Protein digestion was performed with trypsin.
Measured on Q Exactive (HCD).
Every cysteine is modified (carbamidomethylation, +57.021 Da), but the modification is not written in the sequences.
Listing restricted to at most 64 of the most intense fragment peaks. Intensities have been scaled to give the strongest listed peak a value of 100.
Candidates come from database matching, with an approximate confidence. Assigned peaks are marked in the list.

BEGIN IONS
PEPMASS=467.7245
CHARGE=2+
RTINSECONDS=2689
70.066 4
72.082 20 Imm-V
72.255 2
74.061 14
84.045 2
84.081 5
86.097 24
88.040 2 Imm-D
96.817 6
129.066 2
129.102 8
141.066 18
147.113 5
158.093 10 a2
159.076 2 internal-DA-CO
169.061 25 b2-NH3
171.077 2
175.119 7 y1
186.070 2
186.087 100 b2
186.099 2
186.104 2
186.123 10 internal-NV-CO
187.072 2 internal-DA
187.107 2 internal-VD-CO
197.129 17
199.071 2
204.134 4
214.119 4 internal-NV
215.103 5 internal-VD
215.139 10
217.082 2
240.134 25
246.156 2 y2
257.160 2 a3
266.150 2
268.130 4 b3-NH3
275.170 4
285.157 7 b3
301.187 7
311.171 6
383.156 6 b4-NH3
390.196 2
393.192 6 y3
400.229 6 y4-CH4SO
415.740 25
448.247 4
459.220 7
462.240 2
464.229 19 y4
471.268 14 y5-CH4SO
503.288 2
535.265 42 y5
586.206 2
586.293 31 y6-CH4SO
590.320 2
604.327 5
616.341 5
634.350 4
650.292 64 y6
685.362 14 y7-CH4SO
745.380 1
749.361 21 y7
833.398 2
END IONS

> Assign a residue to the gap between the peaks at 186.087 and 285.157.
Gap: 99.070 | Match: valine (V) | Residue mass: 99.068

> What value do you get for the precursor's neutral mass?
Mass (neutral) 933.434 Da, computed as (m/z − 1.00728) × 2.

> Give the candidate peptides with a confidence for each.
ANVDAAM(ox)AR (almost certain)

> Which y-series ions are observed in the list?
y1, y2, y3, y4, y5, y6 and y7.

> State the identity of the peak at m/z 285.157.
That's b3 at m/z 285.157, in other words the first 3 residues (ANV), charge 1+.

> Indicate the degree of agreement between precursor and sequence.
Compared with the calculated m/z (467.7242), the error amounts to +0.7 ppm.